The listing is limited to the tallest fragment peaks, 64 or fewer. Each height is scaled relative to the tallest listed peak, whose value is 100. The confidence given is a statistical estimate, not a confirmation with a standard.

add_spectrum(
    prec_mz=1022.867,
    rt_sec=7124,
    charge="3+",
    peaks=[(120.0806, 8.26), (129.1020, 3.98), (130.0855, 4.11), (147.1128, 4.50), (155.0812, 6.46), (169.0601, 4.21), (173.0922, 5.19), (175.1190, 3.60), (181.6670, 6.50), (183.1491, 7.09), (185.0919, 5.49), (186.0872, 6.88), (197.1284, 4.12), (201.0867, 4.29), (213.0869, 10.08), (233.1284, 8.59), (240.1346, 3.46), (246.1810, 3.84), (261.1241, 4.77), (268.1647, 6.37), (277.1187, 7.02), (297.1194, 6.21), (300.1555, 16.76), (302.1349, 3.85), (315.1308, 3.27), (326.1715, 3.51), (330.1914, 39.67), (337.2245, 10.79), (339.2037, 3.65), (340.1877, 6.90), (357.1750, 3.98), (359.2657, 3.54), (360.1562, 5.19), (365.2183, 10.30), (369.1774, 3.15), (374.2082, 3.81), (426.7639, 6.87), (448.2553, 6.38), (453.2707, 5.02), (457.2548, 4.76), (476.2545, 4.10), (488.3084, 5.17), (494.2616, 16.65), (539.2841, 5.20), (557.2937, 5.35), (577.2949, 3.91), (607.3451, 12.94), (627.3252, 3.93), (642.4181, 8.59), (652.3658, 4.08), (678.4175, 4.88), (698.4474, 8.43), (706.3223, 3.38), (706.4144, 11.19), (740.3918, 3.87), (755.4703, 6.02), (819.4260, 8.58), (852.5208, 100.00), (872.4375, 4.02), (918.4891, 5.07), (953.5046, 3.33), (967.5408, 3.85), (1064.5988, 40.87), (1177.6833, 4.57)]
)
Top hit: ADILGSLSDVGVFETAEGQLPDPGPIELVK
Match confidence: high
Modified residues: none
Calculated monoisotopic mass: 3065.5809 Da
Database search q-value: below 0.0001
Source protein: Lipoprotein LpqB (lpqB, P9WK37)
Position in protein: 114-143
Taxon: Mycobacterium tuberculosis
Observed mass: 3065.579 Da
Residues whose order the peaks leave open: A1-I3, L4-S6, L7-D9, V10-Q19, P25-I26
Fragment matches:
120.0806,imm F
129.1020,y1-H2O
130.0855,y1-NH3
147.1128,y1
155.0812,int(PG)
169.0601,b2-H2O
173.0922,int(TA)
185.0919,int(PD-CO)
186.0872,int(GQ)
201.0867,int(AE)
213.0869,int(PD)
246.1810,y2
268.1647,int(GPI)
277.1187,int(FE)
297.1194,int(EGQ-H2O)
300.1555,b3
302.1349,int(SDV)
315.1308,int(EGQ)
326.1715,int(LPD)
339.2037,int(QLP)
340.1877,int(PIE)
359.2657,y3
365.2183,int(PGPI)
426.7639,y8++
453.2707,int(PIEL)
488.3084,y4
494.2616,int(PGPIE)
539.2841,b6-H2O
557.2937,b6
577.2949,int(PDPGPI)
607.3451,int(PGPIEL)
652.3658,b7-H2O
698.4474,y6
755.4703,y7
852.5208,y8
872.4375,b9
967.5408,y9
1064.5988,y10
1177.6833,y11

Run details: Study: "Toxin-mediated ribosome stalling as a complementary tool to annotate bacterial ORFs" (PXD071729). Source species: Mycobacterium tuberculosis H37Rv. The protease used was trypsin. Which instrument? Orbitrap Eclipse.